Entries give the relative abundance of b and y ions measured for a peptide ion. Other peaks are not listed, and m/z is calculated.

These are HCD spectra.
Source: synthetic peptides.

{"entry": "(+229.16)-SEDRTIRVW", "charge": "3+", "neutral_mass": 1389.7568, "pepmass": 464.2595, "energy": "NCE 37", "ions": [[205.097, 38, "y1+"], [304.166, 12, "y2+"], [317.202, 38, "b1+"], [359.190, 29, "b4++"], [409.714, 23, "b5++"], [415.753, 71, "y6++"], [446.245, 100, "b2+"], [460.267, 33, "y3+"], [466.256, 27, "b6++"], [473.267, 60, "y7++"], [537.788, 6, "y8++"], [544.307, 4, "b7++"], [561.272, 100, "b3+"], [573.351, 54, "y4+"], [593.841, 8, "b8++"], [674.398, 60, "y5+"], [931.505, 4, "b6+"]]}

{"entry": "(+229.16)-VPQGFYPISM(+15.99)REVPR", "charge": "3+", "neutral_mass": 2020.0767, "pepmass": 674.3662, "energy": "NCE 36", "ions": [[175.119, 17, "y1+"], [272.172, 15, "y2+"], [328.696, 4, "y5++"], [329.239, 100, "b1+"], [371.240, 17, "y3+"], [402.213, 9, "y6++"], [500.283, 7, "y4+"], [550.798, 4, "y9++"], [554.350, 4, "b3+"], [611.371, 33, "b4+"], [734.374, 4, "y12++"], [758.440, 39, "b5+"], [798.404, 2, "y13++"], [825.929, 2, "b12++"], [846.930, 37, "y14++"], [875.463, 2, "b13++"], [921.503, 22, "b6+"], [923.990, 2, "b14++"]]}

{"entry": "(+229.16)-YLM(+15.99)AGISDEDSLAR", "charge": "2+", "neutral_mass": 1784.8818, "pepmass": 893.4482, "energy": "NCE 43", "ions": [[175.119, 55, "y1+"], [246.156, 9, "y2+"], [359.240, 9, "y3+"], [393.234, 78, "b1+"], [446.272, 100, "y4+"], [506.318, 36, "b2+"], [561.299, 16, "y5+"], [653.353, 6, "b3+"], [690.342, 41, "y6+"], [781.412, 8, "b5+"], [805.369, 8, "y7+"], [892.401, 10, "y8+"], [1062.506, 10, "y10+"], [1133.543, 13, "y11+"]]}

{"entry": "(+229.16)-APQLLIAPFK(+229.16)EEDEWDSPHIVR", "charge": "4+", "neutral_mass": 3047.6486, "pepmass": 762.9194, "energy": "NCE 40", "ions": [[175.119, 16, "y1+"], [262.669, 4, "y4++"], [274.187, 6, "y2+"], [301.207, 28, "b1+"], [311.195, 3, "y5++"], [387.271, 5, "y3+"], [398.260, 4, "b2+"], [524.330, 5, "y4+"], [526.319, 82, "b3+"], [621.383, 15, "y5+"], [639.403, 100, "b4+"], [708.415, 49, "y6+"], [752.487, 53, "b5+"], [823.442, 10, "y7+"], [865.571, 6, "b6+"], [934.971, 4, "y13++"], [936.608, 4, "b7+"], [956.053, 1, "b13++"], [1008.505, 4, "y14++"], [1009.521, 10, "y8+"], [1057.031, 25, "y15++"], [1092.550, 8, "y16++"], [1138.564, 10, "y9+"], [1149.092, 3, "y17++"], [1253.591, 3, "y10+"], [1382.634, 3, "y11+"], [1511.676, 2, "y12+"]]}

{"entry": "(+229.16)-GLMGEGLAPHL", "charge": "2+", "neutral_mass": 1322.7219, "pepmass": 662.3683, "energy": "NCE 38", "ions": [[269.161, 96, "y2+"], [287.192, 28, "b1+"], [366.214, 89, "y3+"], [400.276, 20, "b2+"], [437.251, 7, "y4+"], [531.316, 29, "b3+"], [588.338, 14, "b4+"], [596.821, 6, "b10++"], [607.356, 2, "y6+"], [717.380, 22, "b5+"], [774.402, 100, "b6+"], [887.486, 71, "b7+"], [958.523, 65, "b8+"]]}

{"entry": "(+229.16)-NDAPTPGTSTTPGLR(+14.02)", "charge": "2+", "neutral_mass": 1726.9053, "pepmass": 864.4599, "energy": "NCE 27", "ions": [[189.135, 17, "y1+"], [344.213, 14, "b1+"], [456.293, 10, "y4+"], [459.240, 100, "b2+"], [500.775, 2, "y10++"], [530.277, 64, "b3+"], [557.341, 3, "y5+"], [627.330, 3, "b4+"], [728.378, 30, "b5+"], [745.420, 4, "y7+"], [846.468, 5, "y8+"], [882.452, 2, "b7+"], [903.489, 2, "y9+"], [983.500, 4, "b8+"], [1000.542, 25, "y10+"], [1101.590, 2, "y11+"], [1171.579, 3, "b10+"], [1198.643, 38, "y12+"], [1269.680, 45, "y13+"], [1272.627, 11, "b11+"], [1384.707, 4, "y14+"], [1539.785, 6, "b14+"]]}

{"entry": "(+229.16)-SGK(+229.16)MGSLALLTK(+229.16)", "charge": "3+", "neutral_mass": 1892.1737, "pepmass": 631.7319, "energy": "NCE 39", "ions": [[317.202, 6, "b1+"], [352.249, 4, "y4++"], [366.244, 5, "b3++"], [374.224, 2, "b2+"], [376.276, 36, "y1+"], [431.765, 7, "b4++"], [460.275, 9, "b5++"], [477.323, 53, "y2+"], [503.791, 44, "b6++"], [560.333, 51, "b7++"], [581.857, 14, "y9++"], [590.407, 43, "y3+"], [595.852, 100, "b8++"], [652.394, 57, "b9++"], [703.492, 23, "y4+"], [708.936, 21, "b10++"], [731.482, 2, "b3+"], [759.460, 6, "b11++"], [760.486, 3, "y10++"], [774.529, 19, "y5+"], [788.997, 5, "y11++"], [887.613, 4, "y6+"], [919.544, 1, "b5+"], [974.645, 2, "y7+"], [1006.576, 2, "b6+"], [1031.666, 5, "y8+"], [1119.660, 2, "b7+"], [1162.707, 2, "y9+"], [1190.697, 3, "b8+"], [1303.781, 3, "b9+"], [1416.865, 1, "b10+"]]}

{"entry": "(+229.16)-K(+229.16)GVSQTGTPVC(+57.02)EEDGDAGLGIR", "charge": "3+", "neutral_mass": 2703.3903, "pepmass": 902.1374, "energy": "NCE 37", "ions": [[175.119, 25, "y1+"], [288.203, 3, "y2+"], [294.218, 2, "b1++"], [322.728, 5, "b2++"], [345.224, 7, "y3+"], [372.263, 11, "b3++"], [415.779, 12, "b4++"], [458.309, 4, "y4+"], [479.808, 30, "b5++"], [515.330, 12, "y5+"], [530.332, 27, "b6++"], [558.843, 60, "b7++"], [586.367, 100, "y6+"], [609.366, 61, "b8++"], [644.450, 7, "b2+"], [657.893, 5, "b9++"], [701.394, 5, "y7+"], [707.427, 9, "b10++"], [743.518, 9, "b3+"], [744.343, 5, "y14++"], [758.416, 63, "y8+"], [787.442, 2, "b11++"], [830.550, 7, "b4+"], [851.964, 2, "b12++"], [873.442, 21, "y9+"], [916.485, 2, "b13++"], [958.609, 13, "b5+"], [973.998, 2, "b14++"], [1002.485, 22, "y10+"], [1059.656, 7, "b6+"], [1060.023, 4, "b16++"], [1095.541, 2, "b17++"], [1116.678, 12, "b7+"], [1131.528, 18, "y11+"], [1180.594, 4, "b19++"], [1217.725, 17, "b8+"], [1291.558, 31, "y12+"], [1390.627, 11, "y13+"], [1487.679, 25, "y14+"], [1645.749, 3, "y16+"]]}

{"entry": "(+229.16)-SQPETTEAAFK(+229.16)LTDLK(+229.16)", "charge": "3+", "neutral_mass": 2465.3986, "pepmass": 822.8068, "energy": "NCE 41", "ions": [[317.202, 81, "b1+"], [376.276, 80, "y1+"], [445.261, 90, "b2+"], [489.360, 100, "y2+"], [542.314, 3, "b3+"], [588.392, 7, "y6++"], [604.387, 19, "y3+"], [661.926, 10, "y7++"], [671.356, 23, "b4+"], [697.445, 6, "y8++"], [705.434, 29, "y4+"], [732.963, 8, "y9++"], [772.404, 12, "b5+"], [797.484, 2, "y10++"], [818.518, 27, "y5+"], [824.951, 12, "b11++"], [848.008, 5, "y11++"], [873.452, 8, "b6+"], [881.493, 3, "b12++"], [898.532, 5, "y12++"], [932.017, 2, "b13++"], [989.530, 15, "b14++"], [1002.494, 17, "b7+"], [1011.580, 13, "y14++"], [1073.531, 15, "b8+"], [1144.568, 12, "b9+"], [1175.776, 5, "y6+"], [1291.637, 6, "b10+"], [1322.845, 4, "y7+"]]}